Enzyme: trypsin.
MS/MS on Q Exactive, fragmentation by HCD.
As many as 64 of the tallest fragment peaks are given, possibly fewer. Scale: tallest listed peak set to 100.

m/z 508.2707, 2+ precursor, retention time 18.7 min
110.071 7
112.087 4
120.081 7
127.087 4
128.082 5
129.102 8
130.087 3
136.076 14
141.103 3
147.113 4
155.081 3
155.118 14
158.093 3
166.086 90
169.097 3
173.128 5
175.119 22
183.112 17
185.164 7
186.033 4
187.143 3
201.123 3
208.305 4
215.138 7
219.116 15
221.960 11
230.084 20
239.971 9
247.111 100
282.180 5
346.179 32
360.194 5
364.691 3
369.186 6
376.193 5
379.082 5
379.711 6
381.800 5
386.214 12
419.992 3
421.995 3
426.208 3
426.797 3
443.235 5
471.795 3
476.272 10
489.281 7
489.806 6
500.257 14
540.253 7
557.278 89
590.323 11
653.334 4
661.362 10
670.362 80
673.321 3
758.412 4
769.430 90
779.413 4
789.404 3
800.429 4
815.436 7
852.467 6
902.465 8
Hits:
#1 VM(ox)VLGGGPNR | 0.99
Elemental formula: C42H74N14O13S
Mass error: -1.2 ppm
Matched intensity: 61%
Bond coverage: 7 of 9
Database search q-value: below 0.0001
Order not shown by the fragments: V1-M2, P8-N9
Interpreted peaks:
  112.087 imm R-NH3
  127.087 internal GP-CO
  155.081 internal GP
  158.093 y1-NH3
  175.119 y1
  183.112 b2-CH4SO
  219.116 a2
  247.111 b2
  282.180 b3-CH4SO
  346.179 b3
  360.194 internal M(ox)VL
  369.186 y3-NH3
  386.214 y3
  426.208 y4-NH3
  443.235 y4
  476.272 precursor-CH4SO++
  500.257 y5
  540.253 y6-NH3
  557.278 y6
  653.334 y7-NH3
  670.362 y7
  769.430 y8
  852.467 y9-CH4SO